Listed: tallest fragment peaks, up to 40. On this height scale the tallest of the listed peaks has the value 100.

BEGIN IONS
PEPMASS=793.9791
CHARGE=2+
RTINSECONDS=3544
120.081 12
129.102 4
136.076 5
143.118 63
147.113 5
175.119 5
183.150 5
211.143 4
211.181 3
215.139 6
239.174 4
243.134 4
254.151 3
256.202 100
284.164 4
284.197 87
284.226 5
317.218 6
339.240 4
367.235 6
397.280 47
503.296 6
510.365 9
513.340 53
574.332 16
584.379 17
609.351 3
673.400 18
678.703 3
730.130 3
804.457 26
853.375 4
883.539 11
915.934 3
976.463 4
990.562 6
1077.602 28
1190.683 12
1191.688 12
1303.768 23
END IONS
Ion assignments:
m/z 256.202: a2
m/z 284.197: b2
m/z 143.118: a1
m/z 513.340: y5
m/z 397.280: b3
m/z 1077.602: y11
m/z 804.457: y8
m/z 1303.768: y13
m/z 584.379: y6
m/z 1191.688: y12 M+1
m/z 1190.683: y12
m/z 510.365: b4
m/z 317.218: y3
m/z 367.235: int PVGL
m/z 990.562: y10
m/z 136.076: immonium Y
m/z 147.113: y1
m/z 129.102: y1-18
m/z 254.151: int PVG
Top hit: (cam)-LLLLSSVGYAPVGLK (70%); other (30%)
Measured neutral mass: 1585.944 Da

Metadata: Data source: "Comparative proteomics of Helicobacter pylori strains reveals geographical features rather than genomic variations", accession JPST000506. Sample details: organism: Helicobacter pylori. Cleaved with trypsin.